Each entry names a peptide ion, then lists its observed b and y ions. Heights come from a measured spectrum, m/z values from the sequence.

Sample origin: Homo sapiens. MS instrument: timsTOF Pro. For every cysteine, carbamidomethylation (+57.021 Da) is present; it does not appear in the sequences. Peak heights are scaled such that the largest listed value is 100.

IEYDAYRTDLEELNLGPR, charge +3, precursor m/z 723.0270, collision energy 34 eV
243.1339 100 b2
329.1932 49 y3
406.1973 98 b3
442.2773 44 y4
521.2242 84 b4
556.3202 74 y5
564.2538 87 b9++
669.4042 79 y6
706.8782 83 y12++
749.8384 68 b12++
788.4099 72 y13++
798.4468 34 y7
823.9285 74 y14++
881.4420 89 y15++
927.4894 40 y8
962.9736 61 y16++
1027.4949 77 y17++
1040.5735 44 y9
1127.5004 27 b9

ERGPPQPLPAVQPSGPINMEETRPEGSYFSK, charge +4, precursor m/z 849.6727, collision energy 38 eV
343.1725 56 b3
381.6983 65 b7++
438.2403 100 b8++
486.7667 88 b9++
522.2853 79 b10++
544.2766 33 y4
571.8195 66 b11++
635.8488 60 b12++
650.8120 65 y11++
665.3365 51 b6
875.4734 52 b8
914.4254 17 y8
942.9435 50 y16++
971.4542 58 y17++
972.5261 55 b9
1014.9702 46 y18++
1043.5632 29 b10
1063.4966 66 y19++
1142.6317 45 b11
1177.0601 49 y21++
1261.1050 21 y23++
1270.6903 17 b12

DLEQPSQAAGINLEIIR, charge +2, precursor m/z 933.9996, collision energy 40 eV
358.1609 74 b3
401.2871 52 y3
486.2195 100 b4
583.2722 25 b5
643.4138 35 y5
670.3043 30 b6
757.4567 53 y6
798.3629 37 b7
869.4000 43 b8
870.5407 40 y7
927.5622 66 y8
940.4371 41 b9
997.4585 26 b10
998.5993 62 y9
1069.6365 39 y10
1110.5426 70 b11
1284.7271 16 y12
1381.7798 32 y13

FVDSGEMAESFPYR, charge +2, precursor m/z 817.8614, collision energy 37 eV
362.1711 72 b3
435.2350 100 y3
506.2245 53 b5
582.3035 29 y4
635.2672 33 b6
669.3355 38 y5
766.3076 87 b7
798.3781 29 y6
837.3447 30 b8
869.4152 46 y7
966.3873 20 b9
1000.4557 100 y8
1129.4983 36 y9
1186.5198 50 y10
1273.5518 48 y11
1388.5787 38 y12
1487.6471 56 y13

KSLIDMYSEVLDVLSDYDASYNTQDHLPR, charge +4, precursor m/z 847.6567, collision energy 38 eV
272.1717 51 y2
557.3293 53 b5
615.7968 57 y10++
688.3698 93 b6
697.8472 54 b12++
708.8287 67 y12++
747.3815 100 b13++
847.8739 44 y14++
851.4332 17 b7
866.4479 20 y7
891.3899 72 y15++
938.4652 66 b8
947.9319 79 y16++
997.4661 73 y17++
1054.9796 71 y18++
1143.5542 28 y9
1301.6233 40 y11

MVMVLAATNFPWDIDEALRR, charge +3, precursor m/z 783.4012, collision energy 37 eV
231.1162 72 b2
362.1566 35 b3
461.2251 69 b4
515.3412 76 y4
574.3091 36 b5
635.8306 60 y10++
644.3839 52 y5
645.3463 70 b6
709.3647 34 y11++
716.3834 59 b7
759.4108 69 y6
766.3862 85 y12++
816.9101 100 y13++
852.4286 87 y14++
872.4948 25 y7
887.9472 98 y15++
944.4892 52 y16++
994.0234 68 y17++
1059.5437 45 y18++
1078.5424 27 b10
1109.0779 76 y19++
1270.6538 15 y10

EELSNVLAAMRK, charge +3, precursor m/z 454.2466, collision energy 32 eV
372.1765 100 b3
434.2544 35 y3
505.2915 20 y4
576.3286 71 y5
689.4127 94 y6
788.4811 82 y7

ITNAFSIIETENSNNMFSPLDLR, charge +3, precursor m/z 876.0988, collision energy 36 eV
288.2030 75 y2
400.2191 73 b4
403.2299 52 y3
547.2875 47 b5
613.3668 58 y5
634.3195 100 b6
700.3988 75 y6
704.3379 91 y12++
747.4036 51 b7
847.4672 63 y7
860.4876 50 b8
978.5077 48 y8
989.5302 53 b9
1092.5507 36 y9
1206.5786 25 y21++
1206.5936 31 y10
1293.6256 9 y11

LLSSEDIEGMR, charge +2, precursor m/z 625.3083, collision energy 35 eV
363.1809 72 y3
401.2395 40 b4
492.2235 45 y4
605.3076 100 y5
645.3090 41 b6
720.3345 56 y6
849.3771 23 y7
936.4091 94 y8
1023.4412 79 y9
1136.5253 29 y10

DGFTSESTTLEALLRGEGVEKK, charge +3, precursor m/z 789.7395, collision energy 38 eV
421.1718 34 b4
508.2038 18 b5
508.2984 3 y9++
560.3402 26 y5
600.3589 17 y11++
637.2464 15 b6
664.8802 27 y12++
771.9461 61 y14++
822.4700 31 y15++
865.9860 17 y16++
930.5073 22 y17++
974.0233 16 y18++
1024.5471 100 y19++
1047.0052 3 b20++
1128.6736 3 y10
1542.8850 3 y14

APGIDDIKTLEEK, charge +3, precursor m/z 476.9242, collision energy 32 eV
405.1980 31 y3
454.2296 80 b5
518.2820 45 y4
569.2566 90 b6
619.3297 94 y5
747.4247 100 y6
1260.6682 27 y11

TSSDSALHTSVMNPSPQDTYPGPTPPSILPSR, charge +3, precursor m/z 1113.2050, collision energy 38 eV
532.8086 53 y10++
609.8457 10 y12++
866.5094 69 y8
911.9703 100 y17++
1060.4655 60 b20++
1061.0342 73 y20++
1218.6841 28 y12
1490.2057 63 b29++